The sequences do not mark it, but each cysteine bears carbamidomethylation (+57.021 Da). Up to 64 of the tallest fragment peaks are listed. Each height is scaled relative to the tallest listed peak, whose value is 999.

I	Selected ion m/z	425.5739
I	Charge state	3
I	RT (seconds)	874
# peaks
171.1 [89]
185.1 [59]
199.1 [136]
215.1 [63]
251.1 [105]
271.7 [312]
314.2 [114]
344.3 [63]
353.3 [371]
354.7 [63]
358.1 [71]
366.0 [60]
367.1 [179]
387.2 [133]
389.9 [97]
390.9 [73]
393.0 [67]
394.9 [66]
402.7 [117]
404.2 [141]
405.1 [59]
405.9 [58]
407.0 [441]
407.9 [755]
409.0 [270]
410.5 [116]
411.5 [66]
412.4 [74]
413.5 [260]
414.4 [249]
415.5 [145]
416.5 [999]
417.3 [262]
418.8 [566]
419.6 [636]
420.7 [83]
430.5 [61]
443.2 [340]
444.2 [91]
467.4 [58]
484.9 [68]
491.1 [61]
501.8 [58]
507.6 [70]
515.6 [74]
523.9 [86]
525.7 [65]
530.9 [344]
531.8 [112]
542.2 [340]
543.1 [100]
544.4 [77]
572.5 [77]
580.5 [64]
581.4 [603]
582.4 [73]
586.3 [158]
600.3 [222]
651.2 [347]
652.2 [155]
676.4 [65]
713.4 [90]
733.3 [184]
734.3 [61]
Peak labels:
- 185.1: y_1 +R(+10)
- 314.2: y_2 +E
- 443.2: y_3 +E
- 542.2: y_4 +V
- 271.7: y_4^2
- 530.9: y_9^2
- 581.4: y_10^2 +T
- 215.1: b_2 +IT
- 733.3: b_7
- 367.1: b_7^2
- 416.5: b_8^2 +V
- 407.9: b_8-H2O^2
- 419.6: prec-H2O^3
- 444.2: y_3 iso1
- 543.1: y_4 iso1
- 734.3: b_7 iso1
Rank 1: ITK(+8)PDGIVEER(+10)
Probability: 99%
Intensity explained: 45% | Bonds covered: 6 of 10 | Protein: HCLS1-associated protein X-1 (HAX1, O00165) | Location: 216-226 | Observed mass: 1273.700 Da

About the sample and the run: The sample comes from Homo sapiens. Sample conditions: strain: HEK293; material: cells; genotype: stable BZW2 expression; extract: anti-FLAG immunoprecipitation. The proteins had been digested by trypsin. MS/MS on Orbitrap Fusion, fragmentation by CID. Low-resolution MS/MS; allow 0.5 m/z on fragment masses.